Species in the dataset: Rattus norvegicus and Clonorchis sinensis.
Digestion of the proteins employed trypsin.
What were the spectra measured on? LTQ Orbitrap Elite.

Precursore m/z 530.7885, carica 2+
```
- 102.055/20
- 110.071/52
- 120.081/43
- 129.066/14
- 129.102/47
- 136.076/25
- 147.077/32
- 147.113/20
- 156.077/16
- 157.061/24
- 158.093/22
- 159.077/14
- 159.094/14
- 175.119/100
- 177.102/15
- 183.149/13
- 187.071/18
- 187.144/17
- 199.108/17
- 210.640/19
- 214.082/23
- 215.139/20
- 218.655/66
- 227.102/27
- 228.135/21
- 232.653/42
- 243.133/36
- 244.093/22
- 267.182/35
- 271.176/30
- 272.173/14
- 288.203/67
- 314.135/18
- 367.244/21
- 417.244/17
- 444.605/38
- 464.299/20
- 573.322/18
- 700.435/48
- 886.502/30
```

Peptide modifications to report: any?
Nope.

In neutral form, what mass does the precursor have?
The expression (m/z − 1.00728) × 2 evaluates to 1059.562 Da.

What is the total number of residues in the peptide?
It contains 10 residues.

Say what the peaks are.
175.119 = y1 +R, 288.203 = y2 +L, 417.244 = y3 +E, 700.435 = y6 +GLI, 886.502 = y8 +GE, 158.093 = y1-NH3, 271.176 = y2-NH3, 157.061 = b2-H2O, 214.082 = b3-H2O, 147.077 = a2, 244.093 = int GEG, 102.055 = immonium E

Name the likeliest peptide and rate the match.
1) SSGEGLIELR, 0.99